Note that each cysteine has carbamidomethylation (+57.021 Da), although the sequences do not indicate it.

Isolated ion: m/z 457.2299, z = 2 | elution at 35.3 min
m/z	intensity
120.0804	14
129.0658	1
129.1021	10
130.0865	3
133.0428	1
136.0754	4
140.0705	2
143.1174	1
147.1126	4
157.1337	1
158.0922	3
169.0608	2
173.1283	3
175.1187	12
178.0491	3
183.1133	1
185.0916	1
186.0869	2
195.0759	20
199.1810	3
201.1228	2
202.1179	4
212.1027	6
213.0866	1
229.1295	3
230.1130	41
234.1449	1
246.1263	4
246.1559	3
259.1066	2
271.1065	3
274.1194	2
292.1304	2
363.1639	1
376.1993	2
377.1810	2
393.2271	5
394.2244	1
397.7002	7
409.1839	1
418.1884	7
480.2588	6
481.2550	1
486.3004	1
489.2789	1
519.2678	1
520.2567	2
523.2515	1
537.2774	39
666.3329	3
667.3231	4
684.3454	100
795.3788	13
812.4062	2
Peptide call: TQFGSFAR
Probability: 0.99
Mods: none; Calculated monoisotopic mass: 912.4454 Da; Precursor mass error: -0.1 ppm; Bond coverage: 7 of 7; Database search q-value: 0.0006; Precursor neutral mass: 912.445 Da
Assignments:
120.0804 F immonium
158.0922 y1-NH3
175.1187 y1
202.1179 a2
212.1027 b2-H2O
213.0866 b2-NH3
229.1295 y2-NH3
230.1130 b2
246.1559 y2
274.1194 int(FGS-H2O)
292.1304 int(FGS)
363.1639 int(GSFA)
376.1993 y3-NH3
377.1810 b3
393.2271 y3
397.7002 y7-H2O 2+
480.2588 y4
519.2678 y5-H2O
537.2774 y5
666.3329 y6-H2O
667.3231 y6-NH3
684.3454 y6
795.3788 y7-NH3
812.4062 y7

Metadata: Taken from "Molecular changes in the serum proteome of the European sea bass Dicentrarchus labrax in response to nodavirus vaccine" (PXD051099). The sample comes from Dicentrarchus labrax. Sample details: material: blood serum. Digest: trypsin. MS instrument: Orbitrap Exploris 480.